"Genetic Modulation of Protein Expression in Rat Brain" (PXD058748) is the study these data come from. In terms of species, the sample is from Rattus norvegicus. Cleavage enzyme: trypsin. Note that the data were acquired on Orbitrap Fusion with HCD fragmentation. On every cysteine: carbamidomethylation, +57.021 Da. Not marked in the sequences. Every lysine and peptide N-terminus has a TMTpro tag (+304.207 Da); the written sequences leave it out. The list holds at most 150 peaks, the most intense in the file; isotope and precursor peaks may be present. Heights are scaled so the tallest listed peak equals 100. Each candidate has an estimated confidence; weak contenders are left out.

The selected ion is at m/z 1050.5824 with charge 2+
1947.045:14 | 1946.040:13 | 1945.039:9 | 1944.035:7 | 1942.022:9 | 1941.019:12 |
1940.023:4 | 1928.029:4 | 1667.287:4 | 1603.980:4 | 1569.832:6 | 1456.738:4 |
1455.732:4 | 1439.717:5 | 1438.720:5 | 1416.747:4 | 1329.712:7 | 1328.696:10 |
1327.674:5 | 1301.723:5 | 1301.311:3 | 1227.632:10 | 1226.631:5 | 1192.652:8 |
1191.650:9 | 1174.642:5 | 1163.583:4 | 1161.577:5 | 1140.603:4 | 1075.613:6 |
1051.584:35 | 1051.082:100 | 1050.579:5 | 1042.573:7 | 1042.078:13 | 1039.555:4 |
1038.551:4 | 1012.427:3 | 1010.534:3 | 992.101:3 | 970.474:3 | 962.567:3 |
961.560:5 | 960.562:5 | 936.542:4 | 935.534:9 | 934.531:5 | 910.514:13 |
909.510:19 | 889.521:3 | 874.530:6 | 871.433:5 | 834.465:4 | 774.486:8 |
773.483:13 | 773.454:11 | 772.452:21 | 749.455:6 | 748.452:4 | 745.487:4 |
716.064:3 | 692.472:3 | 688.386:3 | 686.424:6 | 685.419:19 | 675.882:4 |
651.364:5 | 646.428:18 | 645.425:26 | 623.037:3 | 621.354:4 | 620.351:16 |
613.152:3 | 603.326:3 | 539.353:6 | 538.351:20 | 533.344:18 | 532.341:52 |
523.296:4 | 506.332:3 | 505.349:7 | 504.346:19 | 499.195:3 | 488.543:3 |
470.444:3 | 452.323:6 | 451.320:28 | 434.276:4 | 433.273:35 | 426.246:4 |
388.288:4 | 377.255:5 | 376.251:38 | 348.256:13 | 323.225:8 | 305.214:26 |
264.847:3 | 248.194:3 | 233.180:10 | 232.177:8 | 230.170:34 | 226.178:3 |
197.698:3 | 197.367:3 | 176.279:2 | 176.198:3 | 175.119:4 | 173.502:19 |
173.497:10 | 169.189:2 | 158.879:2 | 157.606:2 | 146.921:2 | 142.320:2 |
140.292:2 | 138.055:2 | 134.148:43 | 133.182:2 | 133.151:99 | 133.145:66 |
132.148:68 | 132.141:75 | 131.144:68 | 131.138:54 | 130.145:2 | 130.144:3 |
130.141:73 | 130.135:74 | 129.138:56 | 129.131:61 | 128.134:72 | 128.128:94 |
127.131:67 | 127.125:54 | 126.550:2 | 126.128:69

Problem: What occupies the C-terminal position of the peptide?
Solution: Lysine, K.

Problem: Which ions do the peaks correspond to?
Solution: 451.320 -> y1; 538.351 -> y2; 685.419 -> y3; 772.452 -> y4; 909.510 -> y5; 1038.551 -> y6; 1226.631 -> y8; 1327.674 -> y9; 1455.732 -> y10; 376.251 -> b1; 433.273 -> b2; 532.341 -> b3; 645.425 -> b4; 773.483 -> b5; 874.530 -> b6; 961.560 -> b7; 1191.650 -> b9; 1438.720 -> y10-NH3; 348.256 -> a1; 504.346 -> a3; 745.487 -> a5; 1042.078 -> precursor-NH3 2+; 1050.579 -> precursor 2+; 305.214 -> whole tag; 126.128 -> reporter; 127.125 -> reporter; 127.131 -> reporter; 128.128 -> reporter; 128.134 -> reporter; 129.131 -> reporter; 129.138 -> reporter; 130.135 -> reporter; 130.141 -> reporter; 130.144 -> reporter; 130.145 -> reporter; 131.138 -> reporter; 131.144 -> reporter; 132.141 -> reporter; 132.148 -> reporter; 133.145 -> reporter; 133.151 -> reporter; 134.148 -> reporter; 377.255 -> b1 13C; 434.276 -> b2 13C; 452.323 -> y1 13C; 505.349 -> a3 13C; 533.344 -> b3 13C; 539.353 -> y2 13C; 646.428 -> b4 13C; 686.424 -> y3 13C; 773.454 -> y4 13C; 774.486 -> b5 13C; 910.514 -> y5 13C; 962.567 -> b7 13C; 1039.555 -> y6 13C; 1042.573 -> precursor-NH3 2+ 13C; 1192.652 -> b9 13C; 1439.717 -> y10-NH3 13C; 1456.738 -> y10 13C

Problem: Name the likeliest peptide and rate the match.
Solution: AGVIQTSTEHSFSK
Conf.: 0.99
Not ruled out: none found

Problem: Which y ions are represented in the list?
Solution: y1, y2, y3, y4, y5, y6, y8, y9 and y10.

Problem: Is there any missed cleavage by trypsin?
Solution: No, none.

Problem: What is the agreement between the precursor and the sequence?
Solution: The error is -0.3 ppm, given a calculated m/z of 1050.5827.